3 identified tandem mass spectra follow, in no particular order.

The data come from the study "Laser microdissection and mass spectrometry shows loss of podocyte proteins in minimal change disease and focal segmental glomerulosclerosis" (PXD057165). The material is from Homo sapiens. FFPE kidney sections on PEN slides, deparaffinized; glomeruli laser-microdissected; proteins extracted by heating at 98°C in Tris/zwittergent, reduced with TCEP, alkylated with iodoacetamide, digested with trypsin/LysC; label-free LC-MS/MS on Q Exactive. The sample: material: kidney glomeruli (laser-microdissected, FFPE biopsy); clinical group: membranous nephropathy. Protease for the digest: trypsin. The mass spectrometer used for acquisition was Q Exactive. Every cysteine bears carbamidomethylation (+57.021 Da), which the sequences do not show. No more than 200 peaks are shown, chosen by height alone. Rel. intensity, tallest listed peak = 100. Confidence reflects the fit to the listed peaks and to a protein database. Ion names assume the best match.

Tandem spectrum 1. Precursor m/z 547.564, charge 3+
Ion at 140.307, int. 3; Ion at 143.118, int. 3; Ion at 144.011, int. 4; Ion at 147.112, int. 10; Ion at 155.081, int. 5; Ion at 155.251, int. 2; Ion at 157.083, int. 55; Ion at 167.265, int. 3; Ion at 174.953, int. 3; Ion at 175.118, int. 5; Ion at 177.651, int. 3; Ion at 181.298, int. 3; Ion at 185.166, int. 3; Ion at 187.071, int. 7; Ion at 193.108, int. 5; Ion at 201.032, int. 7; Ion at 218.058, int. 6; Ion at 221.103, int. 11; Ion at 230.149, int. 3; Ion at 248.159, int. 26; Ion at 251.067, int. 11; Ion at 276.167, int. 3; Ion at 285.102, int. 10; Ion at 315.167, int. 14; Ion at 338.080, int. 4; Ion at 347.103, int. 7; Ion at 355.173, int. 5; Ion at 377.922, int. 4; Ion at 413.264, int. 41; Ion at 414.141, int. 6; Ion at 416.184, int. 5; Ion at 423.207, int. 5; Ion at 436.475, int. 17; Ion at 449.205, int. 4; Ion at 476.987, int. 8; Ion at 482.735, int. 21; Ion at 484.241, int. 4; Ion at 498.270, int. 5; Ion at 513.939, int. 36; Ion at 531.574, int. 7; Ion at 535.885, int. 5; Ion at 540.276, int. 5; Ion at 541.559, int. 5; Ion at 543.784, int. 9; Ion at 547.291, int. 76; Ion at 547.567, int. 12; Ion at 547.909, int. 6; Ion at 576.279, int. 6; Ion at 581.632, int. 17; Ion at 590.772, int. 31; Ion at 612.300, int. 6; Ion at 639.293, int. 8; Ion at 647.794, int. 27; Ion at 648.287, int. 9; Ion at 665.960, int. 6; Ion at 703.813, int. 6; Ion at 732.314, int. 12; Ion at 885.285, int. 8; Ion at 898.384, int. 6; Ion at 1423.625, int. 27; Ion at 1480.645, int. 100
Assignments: y1 +K at 147.11 | y2 +T at 248.16 | y7 2+ at 482.74 | y9 2+ +SE at 590.77 | y10 2+ +N at 647.79 | y11 +E at 1423.63 | y12 +G at 1480.65 | b2 +CG at 218.06 | b3 +E at 347.10 | y2-H2O at 230.15 | y12-NH3 2+ at 732.31 | precursor-H2O 3+ at 541.56 | precursor 3+ at 547.57 | internal-GE at 187.07
Matches:
- CGENSECK(me)NWNTK: 0.85
- other: 0.15
Chemical formula: C65H101N21O25S2; Cleavages seen: 7 of 12; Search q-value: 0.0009; Order not fixed by the main ion series: S5-E6, C7-N11

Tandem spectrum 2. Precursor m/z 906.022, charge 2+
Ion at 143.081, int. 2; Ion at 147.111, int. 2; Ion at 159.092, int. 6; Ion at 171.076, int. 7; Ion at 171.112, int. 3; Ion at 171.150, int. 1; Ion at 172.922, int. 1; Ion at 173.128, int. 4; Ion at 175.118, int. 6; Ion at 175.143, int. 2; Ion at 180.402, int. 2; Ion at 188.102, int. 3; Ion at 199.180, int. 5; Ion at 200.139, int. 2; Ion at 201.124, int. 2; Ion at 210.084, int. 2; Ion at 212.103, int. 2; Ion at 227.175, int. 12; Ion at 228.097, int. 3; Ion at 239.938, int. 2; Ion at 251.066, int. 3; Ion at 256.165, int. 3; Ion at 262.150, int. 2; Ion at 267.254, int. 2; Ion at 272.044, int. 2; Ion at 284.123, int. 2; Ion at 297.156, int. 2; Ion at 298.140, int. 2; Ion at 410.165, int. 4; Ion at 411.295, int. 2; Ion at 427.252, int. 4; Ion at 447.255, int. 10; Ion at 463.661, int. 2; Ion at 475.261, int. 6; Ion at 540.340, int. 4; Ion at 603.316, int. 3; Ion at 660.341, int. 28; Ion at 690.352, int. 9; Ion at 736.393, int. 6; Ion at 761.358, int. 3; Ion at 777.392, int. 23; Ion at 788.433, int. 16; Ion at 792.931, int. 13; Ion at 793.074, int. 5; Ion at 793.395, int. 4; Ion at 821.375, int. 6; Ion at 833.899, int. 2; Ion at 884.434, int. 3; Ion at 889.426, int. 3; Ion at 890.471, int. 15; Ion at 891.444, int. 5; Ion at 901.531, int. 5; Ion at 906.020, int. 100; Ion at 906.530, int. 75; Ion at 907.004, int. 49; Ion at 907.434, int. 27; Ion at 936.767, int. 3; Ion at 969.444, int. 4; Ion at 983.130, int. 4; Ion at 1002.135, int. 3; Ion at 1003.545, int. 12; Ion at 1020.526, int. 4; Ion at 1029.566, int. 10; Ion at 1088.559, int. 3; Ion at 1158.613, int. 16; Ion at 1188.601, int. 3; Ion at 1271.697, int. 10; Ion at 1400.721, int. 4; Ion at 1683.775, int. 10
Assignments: y1 +R at 175.12 | y2 +S at 262.15 | y4 +GK(fo) at 475.26 | y5 +Q at 603.32 | y6 +G at 660.34 | y7 +K at 788.43 | y8 +L at 901.53 | y9 +Q at 1029.57 | y10 +E at 1158.61 | y11 +L at 1271.70 | y12 +E at 1400.72 | y13 2+ +A at 736.39 | y14 2+ +L at 792.93 | b2 +IL at 227.18 | b4 +LA at 411.30 | b5 +E at 540.34 | a2 at 199.18 | precursor 2+ at 906.02 | internal-LLAE at 427.25
Matches:
- ILLAELEQLKGQGK(fo)SR: 0.85
- other: 0.15
Chemical formula: C79H139N23O25; Cleavages seen: 13 of 15; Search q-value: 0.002; Order not fixed by the main ion series: G13-K14

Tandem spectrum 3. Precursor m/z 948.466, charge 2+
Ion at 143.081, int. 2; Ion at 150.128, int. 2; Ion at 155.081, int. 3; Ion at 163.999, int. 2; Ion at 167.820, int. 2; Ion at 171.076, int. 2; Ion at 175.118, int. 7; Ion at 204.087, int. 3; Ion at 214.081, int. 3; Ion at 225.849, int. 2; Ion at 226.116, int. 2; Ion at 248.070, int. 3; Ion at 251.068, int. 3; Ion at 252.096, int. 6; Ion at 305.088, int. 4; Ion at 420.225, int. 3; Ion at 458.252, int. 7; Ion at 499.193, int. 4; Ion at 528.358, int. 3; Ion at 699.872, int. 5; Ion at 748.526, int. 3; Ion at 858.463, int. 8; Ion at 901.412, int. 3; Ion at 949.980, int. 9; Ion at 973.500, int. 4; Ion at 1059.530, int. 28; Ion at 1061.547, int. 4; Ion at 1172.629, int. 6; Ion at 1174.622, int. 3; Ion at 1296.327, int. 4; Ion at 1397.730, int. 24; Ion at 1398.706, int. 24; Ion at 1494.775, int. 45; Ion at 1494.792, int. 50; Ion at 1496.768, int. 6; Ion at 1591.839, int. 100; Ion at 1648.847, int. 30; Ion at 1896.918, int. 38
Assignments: y1 +R at 175.12 | y7 at 858.46 | y9 +SN at 1059.53 | y10 +L at 1172.63 | y12 +PQ at 1397.73 | y13 +P at 1494.79 | y14 +P at 1591.84 | y15 +G at 1648.85 | b2 +SC at 248.07 | b3 +G at 305.09 | b5 +PP at 499.19 | internal-GP at 155.08 | internal-PQ at 226.12 | internal-PPPQ at 420.23
Matches:
- SCGPPPQLSNGEVK(fo)EIR: 0.85
- other: 0.15
Chemical formula: C79H130N24O28S; Cleavages seen: 8 of 16; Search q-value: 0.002; Order not fixed by the main ion series: S1-C2, P6-Q7, S9-N10, G11-I16